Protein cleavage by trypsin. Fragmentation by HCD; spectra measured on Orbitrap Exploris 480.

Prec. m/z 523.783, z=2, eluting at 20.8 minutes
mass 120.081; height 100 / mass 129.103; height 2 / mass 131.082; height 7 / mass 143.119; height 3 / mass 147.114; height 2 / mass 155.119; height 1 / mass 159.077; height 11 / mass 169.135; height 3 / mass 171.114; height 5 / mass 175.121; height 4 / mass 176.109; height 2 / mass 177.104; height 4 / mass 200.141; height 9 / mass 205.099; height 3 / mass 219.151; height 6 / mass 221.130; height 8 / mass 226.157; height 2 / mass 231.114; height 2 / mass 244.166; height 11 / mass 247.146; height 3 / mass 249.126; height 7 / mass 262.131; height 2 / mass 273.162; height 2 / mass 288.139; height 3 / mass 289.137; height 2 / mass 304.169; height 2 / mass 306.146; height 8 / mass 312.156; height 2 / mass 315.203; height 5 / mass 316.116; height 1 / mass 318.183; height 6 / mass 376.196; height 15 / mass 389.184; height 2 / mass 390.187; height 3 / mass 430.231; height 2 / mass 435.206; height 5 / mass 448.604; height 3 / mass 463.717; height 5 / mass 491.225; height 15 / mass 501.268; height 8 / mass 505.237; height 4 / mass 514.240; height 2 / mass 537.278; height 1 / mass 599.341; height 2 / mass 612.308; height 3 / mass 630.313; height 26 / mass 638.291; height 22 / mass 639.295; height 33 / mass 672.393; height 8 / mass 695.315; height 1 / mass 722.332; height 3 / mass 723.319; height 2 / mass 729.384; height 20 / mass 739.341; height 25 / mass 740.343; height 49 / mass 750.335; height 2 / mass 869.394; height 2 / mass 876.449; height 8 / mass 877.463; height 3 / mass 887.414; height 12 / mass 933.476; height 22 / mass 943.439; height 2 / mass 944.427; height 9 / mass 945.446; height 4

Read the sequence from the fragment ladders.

The precursor appears at m/z 523.783 with charge 2+; its neutral mass is 1045.551 Da.

y series | from C-terminus | start H2O + H+ (19.018):
y1 147.114: +128.096 = K
y2 244.166: +97.052 = P
y3 315.203: +71.037 = A
y4 430.231: +115.028 = D
y5 501.268: +71.037 = A
y6 630.313: +129.045 = E
y7 729.384: +99.071 = V
y8 876.449: +147.065 = F
y9 933.476: +57.027 = G
Final y -> MH+: 113.08 = L/I

We read the b series from the N-terminus, starting from a proton (1.007):
b2 171.114: +170.107 = perhaps A + V, or G + L/I (order unknown)
b3 318.183: +147.069 = F

Result: LGFVEADAPK, 1045.544 Da (calculated). Telling L from I takes more than these masses.

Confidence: high, 99%
Peak labels: [(120.081, "imm(F)"), (129.103, "y1-H2O"), (143.119, "a2"), (147.114, "y1"), (171.114, "b2"), (177.104, "int(GF-CO)"), (205.099, "int(GF)"), (219.151, "int(FV-CO)"), (226.157, "y2-H2O"), (244.166, "y2"), (247.146, "int(FV)"), (304.169, "int(GFV)"), (315.203, "y3"), (316.116, "int(EAD)"), (318.183, "b3"), (430.231, "y4"), (501.268, "y5"), (630.313, "y6"), (729.384, "y7"), (876.449, "y8"), (933.476, "y9")]
Probably mixed in: TGFTFDSNR/2 at m/z 522.75, with b2 159.077, y1 175.121, b3 306.146, y3 376.196, y4 491.225, y5 638.291, y6 739.341